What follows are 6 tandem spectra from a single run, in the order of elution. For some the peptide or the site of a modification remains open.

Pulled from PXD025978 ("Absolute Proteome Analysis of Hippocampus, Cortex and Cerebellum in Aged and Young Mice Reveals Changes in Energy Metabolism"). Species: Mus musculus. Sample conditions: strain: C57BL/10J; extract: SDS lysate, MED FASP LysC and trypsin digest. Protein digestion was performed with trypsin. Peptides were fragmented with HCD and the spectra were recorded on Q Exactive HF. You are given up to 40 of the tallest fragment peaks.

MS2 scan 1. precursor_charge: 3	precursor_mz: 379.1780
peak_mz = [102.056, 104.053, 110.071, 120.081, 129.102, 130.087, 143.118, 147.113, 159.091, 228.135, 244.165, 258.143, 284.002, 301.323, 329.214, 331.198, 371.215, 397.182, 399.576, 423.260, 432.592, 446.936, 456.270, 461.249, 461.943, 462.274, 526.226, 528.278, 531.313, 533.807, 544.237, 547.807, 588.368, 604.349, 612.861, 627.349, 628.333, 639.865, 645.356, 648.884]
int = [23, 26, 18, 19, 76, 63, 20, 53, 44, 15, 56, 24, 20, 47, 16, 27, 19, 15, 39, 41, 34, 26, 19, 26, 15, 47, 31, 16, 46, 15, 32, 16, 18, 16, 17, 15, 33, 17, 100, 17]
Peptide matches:
- EREEMWQK (high, 90%)
PTMs: none | Measured neutral mass: 1134.512 Da | Order not shown by the fragments: E1-E4, W6-Q7
What each peak is:
y(1)-H2O 129.102
y(1)-NH3 130.087
y(1) 147.113
immonium W 159.091
b(4) 544.237
b(4)-H2O 526.226
immonium M 104.053
y(3) 461.249
y(2)-NH3 258.143
a(1) 102.056
b(3)-H2O 397.182

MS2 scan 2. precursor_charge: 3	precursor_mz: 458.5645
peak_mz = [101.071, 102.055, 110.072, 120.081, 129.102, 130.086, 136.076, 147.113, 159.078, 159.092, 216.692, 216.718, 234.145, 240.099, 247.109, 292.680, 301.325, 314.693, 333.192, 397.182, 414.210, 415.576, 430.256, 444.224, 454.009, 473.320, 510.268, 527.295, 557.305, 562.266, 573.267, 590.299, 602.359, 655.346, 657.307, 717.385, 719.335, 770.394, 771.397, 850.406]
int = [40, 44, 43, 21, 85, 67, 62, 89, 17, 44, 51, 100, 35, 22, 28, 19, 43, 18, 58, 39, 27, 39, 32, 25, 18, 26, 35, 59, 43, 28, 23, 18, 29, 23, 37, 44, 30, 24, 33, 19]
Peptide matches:
- QRELQEQEWK (very high, 99%)
PTMs: none | Measured neutral mass: 1372.672 Da | Order not shown by the fragments: Q1-E3, Q7-E8
What each peak is:
y(1) 147.113
y(1)-H2O 129.102
y(1)-NH3 130.086
b(4) 527.295
y(2) 333.192
immonium W 159.092
immonium E 102.055
a(1) 101.071
b(3)-NH3 397.182
b(4)-NH3 510.268
y(5) 719.335
b(3) 414.210
y(3)-H2O 444.224
y(4)-NH3 573.267
b(5) 655.346
y(4) 590.299
Probable second peptide in the scan: GERLTVDEAVRK [z=3] - y(4) 473.320, b(5) 557.305, y(5) 602.359, y(6) 717.385, b(7) 771.397

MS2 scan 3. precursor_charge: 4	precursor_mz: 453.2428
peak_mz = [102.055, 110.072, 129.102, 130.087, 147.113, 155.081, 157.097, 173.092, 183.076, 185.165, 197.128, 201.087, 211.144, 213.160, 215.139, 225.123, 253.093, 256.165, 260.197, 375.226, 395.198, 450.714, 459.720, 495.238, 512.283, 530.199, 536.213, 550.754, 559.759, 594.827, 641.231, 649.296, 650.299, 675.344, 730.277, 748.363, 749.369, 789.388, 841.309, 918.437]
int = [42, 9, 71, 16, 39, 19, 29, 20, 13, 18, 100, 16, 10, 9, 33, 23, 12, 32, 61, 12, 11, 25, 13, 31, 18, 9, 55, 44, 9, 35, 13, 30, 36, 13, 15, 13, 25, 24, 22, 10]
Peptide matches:
- QRHAEPSRVGELFQR (low, 60%)
- another sequence or form (low, 40%)
Measured neutral mass: 1808.942 Da
What each peak is:
immonium E 102.055
y(10)++ 594.827
y(5)-NH3 675.344
immonium H 110.072
Probable second peptide in the scan: GVVLGGCGDK [z=2] - y(1) 147.113, b(2) 157.097, b(3) 256.165, y(6) 536.213, y(7) 649.296, y(8) 748.363

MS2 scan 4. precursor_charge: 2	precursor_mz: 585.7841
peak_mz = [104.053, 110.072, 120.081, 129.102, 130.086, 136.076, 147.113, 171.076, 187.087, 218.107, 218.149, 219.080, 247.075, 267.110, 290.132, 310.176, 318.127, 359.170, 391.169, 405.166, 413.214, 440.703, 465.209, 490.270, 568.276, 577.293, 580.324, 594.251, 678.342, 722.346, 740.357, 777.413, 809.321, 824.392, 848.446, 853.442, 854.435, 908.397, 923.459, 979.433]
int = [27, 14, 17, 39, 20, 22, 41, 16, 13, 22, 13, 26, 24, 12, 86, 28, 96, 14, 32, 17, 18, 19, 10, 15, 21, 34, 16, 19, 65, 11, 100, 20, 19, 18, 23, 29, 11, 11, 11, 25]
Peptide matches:
- MWIPTEHEK (very high, 99%)
PTMs: none | Measured neutral mass: 1169.554 Da | Order not shown by the fragments: M1-W2, P4-E6, H7-E8
What each peak is:
y(6) 740.357
b(2) 318.127
a(2) 290.132
y(1) 147.113
y(1)-H2O 129.102
y(7) 853.442
immonium M 104.053
y(1)-NH3 130.086
PTEHE internal 594.251
y(3) 413.214
immonium H 110.072
EH internal 267.110
y(6)-H2O 722.346
PTEH internal 465.209

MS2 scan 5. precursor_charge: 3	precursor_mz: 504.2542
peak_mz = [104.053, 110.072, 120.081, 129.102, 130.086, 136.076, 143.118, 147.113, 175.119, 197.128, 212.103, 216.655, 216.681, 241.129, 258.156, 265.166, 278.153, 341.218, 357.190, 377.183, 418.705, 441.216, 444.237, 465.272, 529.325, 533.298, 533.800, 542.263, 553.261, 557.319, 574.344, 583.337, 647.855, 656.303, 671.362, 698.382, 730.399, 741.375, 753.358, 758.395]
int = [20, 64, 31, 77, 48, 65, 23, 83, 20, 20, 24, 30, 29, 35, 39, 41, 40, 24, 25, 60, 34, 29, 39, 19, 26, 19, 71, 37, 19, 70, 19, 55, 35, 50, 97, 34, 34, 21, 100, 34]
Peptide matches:
- TRWLNSPNTYMK (very high, 99%)
PTMs: none | Measured neutral mass: 1509.741 Da | Order not shown by the fragments: T1-R2
What each peak is:
y(6) 753.358
b(5) 671.362
y(1) 147.113
y(1)-H2O 129.102
b(4) 557.319
immonium Y 136.076
y(6)++ 377.183
y(5) 656.303
y(1)-NH3 130.086
y(2) 278.153
b(2) 258.156
b(3) 444.237
y(4) 542.263
b(2)-NH3 241.129
a(6) 730.399
b(6) 758.395
y(3) 441.216
a(4) 529.325
PN internal 212.103
immonium M 104.053

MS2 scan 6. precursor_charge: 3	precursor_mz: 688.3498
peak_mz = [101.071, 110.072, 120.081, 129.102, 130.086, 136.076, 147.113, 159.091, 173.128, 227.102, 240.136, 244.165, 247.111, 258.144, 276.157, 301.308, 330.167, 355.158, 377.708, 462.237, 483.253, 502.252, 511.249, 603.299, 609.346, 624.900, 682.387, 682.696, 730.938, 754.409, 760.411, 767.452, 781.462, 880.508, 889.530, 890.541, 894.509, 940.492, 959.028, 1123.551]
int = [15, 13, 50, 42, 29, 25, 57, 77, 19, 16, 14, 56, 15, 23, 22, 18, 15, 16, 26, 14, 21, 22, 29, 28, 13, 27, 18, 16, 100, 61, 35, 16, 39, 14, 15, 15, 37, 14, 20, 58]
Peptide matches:
- TVRQFQFTDWPEQGVPK (high, 90%)
PTMs: none | Measured neutral mass: 2062.028 Da | Order not shown by the fragments: T1-Q6, F7-D9, P11-V15
What each peak is:
immonium W 159.091
y(7) 754.409
b(9) 1123.551
y(1) 147.113
y(2) 244.165
immonium F 120.081
y(1)-H2O 129.102
b(6) 760.411
PEQGV internal 511.249
y(1)-NH3 130.086
y(7)++ 377.708
a(2) 173.128
PE internal 227.102
immonium Q 101.071
y(8) 940.492
y(8)-NH3++ 462.237